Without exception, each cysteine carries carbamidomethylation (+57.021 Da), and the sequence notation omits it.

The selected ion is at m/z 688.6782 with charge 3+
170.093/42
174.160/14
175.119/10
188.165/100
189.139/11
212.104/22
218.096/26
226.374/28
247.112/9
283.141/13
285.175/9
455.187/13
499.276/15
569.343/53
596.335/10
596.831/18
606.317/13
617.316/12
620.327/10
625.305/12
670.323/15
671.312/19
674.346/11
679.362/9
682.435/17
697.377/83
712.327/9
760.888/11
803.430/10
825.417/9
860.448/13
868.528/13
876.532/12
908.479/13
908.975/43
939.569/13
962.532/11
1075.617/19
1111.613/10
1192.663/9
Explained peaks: y6 at 620.327; y14++ at 760.888
Proposed sequence: (carb)-MQLQHLVEGEHVTSDGLK
Estimated confidence: very low
Could also be: LGTQEYLQQLESHM(ox)KSR (very low)
Neutral mass: 2063.013 Da

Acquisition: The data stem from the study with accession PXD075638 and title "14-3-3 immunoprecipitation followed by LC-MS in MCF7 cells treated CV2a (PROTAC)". The sample was sourced from Homo sapiens. Peptides were generated by digestion with trypsin. Acquired on Orbitrap Exploris 480 with HCD.